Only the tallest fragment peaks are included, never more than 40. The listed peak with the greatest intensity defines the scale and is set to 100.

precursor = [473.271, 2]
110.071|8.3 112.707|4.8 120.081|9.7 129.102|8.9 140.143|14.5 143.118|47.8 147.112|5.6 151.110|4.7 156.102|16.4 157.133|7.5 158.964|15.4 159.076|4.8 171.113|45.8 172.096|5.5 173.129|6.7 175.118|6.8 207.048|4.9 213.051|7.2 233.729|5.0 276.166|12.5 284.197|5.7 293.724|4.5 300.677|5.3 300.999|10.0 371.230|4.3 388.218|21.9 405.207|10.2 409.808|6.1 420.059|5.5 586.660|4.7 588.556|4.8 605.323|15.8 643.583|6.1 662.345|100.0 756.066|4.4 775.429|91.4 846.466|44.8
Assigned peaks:
175.118: y1+
276.166: y2+
405.207: y3+
605.323: y4+
662.345: y5+
775.429: y6+
388.218: y6++
846.466: y7+
171.113: b2+
284.197: b3+
143.118: a2+
371.230: LGK[Lactyl] internal
Proposed peptides: {"VALGK[Lactyl]ETR": 0.90}
Formula: C40H72N12O14 | Calculated mass: 944.5291 Da | Matched intensity: 69% | Backbone bonds with an ion: 7 of 7 | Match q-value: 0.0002

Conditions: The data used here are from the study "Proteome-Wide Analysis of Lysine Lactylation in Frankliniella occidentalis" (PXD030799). Source species: Frankliniella sp. BIOUG14947-G11. Survey of lysine lactylation across the proteome of the western flower thrips, a vector of plant viruses. Whole thrips proteins were digested and lactylated peptides were enriched with an anti-lactyllysine antibody; there are no experimental groups. Digested with trypsin. Peptides were fragmented with HCD and the spectra were recorded on Q Exactive HF.